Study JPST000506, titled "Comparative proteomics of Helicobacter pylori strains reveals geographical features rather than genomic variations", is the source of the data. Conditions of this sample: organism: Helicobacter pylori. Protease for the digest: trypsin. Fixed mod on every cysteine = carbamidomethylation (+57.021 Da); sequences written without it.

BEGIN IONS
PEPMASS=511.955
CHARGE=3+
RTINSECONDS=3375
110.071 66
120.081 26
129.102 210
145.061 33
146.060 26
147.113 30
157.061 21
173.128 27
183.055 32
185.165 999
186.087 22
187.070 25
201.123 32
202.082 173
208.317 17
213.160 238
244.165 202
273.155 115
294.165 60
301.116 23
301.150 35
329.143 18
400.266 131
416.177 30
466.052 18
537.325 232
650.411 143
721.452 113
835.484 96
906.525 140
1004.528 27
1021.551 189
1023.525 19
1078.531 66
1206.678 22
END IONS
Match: VLSGGVDANALHRPK
Certainty: very high, 99%
Modified residues: none; Calculated mass: 1532.8423 Da; Intensity explained: 89%; Cleavages seen: 10 of 14; Taxon: Helicobacter pylori; Precursor neutral mass: 1532.843 Da
Assigned peaks: 147.113 y1 | 244.165 y2 | 400.266 y3 | 537.325 y4 | 650.411 y5 | 721.452 y6 | 835.484 y7 | 906.525 y8 | 1021.551 y9 | 213.160 b2 | 129.102 y1-H2O | 1004.528 y9-NH3 | 185.165 a2 | 145.061 internal SG | 173.128 internal LS-CO | 186.087 internal AN | 187.070 internal DA | 201.123 internal LS | 202.082 internal SGG | 294.165 internal HR | 301.116 internal DAN | 301.150 internal SGGV | 329.143 internal GGVD | 110.071 H immonium